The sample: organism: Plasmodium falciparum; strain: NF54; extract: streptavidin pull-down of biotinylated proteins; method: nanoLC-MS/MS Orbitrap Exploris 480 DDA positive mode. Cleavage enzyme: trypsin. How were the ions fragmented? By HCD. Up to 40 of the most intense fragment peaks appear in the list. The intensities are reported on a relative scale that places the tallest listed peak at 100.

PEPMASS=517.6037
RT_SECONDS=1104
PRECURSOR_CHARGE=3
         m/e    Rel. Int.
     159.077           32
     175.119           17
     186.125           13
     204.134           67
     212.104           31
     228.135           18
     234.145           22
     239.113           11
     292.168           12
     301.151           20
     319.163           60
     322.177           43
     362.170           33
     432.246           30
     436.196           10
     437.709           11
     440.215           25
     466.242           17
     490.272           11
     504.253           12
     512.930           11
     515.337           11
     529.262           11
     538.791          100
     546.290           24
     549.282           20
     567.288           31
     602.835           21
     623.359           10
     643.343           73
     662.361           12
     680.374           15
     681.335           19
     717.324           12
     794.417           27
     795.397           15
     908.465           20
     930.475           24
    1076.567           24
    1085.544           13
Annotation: 204.134 = y2; 319.163 = y3; 432.246 = y4; 546.290 = y5; 643.343 = y6; 322.177 = y6++; 228.135 = b2; 466.242 = b4; 567.288 = b5; 680.374 = b6; 794.417 = b7; 908.465 = b8; 186.125 = y2-H2O; 301.151 = y3-H2O; 529.262 = y5-NH3; 549.282 = b5-H2O; 662.361 = b6-H2O; 212.104 = int. NP; 239.113 = int. TH; 440.215 = int. PNIN[+0.9840]
Proposed peptide: INTHTINNPNIN[+0.9840]GK - 99%
Theoretical neutral mass: 1549.7849 Da
Explained intensity: 58%
Backbone bonds with an ion: 10 of 13
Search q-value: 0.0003
Order not shown by the fragments: I1-N2, T3-H4, G13-K14